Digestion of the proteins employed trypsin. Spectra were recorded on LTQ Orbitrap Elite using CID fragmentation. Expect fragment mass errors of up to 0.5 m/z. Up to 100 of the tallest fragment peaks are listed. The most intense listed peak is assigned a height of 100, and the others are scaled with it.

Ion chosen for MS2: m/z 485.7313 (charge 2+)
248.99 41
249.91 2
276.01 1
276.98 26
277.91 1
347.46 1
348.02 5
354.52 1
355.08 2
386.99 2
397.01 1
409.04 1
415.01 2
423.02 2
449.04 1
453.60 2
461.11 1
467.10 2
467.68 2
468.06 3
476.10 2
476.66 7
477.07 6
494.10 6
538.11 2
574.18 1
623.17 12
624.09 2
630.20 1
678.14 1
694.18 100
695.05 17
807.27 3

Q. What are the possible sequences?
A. YLAEAM(ox)EK (0.99)

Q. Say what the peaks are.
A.
y2	276.01
y3	423.02
y4	494.10
y5	623.17
y6	694.18
y7	807.27
b2	276.98
b3	348.02
y4-H2O	476.10
a2	248.99
parent-H2O²⁺	476.66
y5 iso1	624.09
y6 iso1	695.05

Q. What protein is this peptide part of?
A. Chaperonin GroEL (groEL, A0ABR6GJN7, Rhizobium laguerreae), residues 161 to 168 (other genes whose proteins hold it: 1).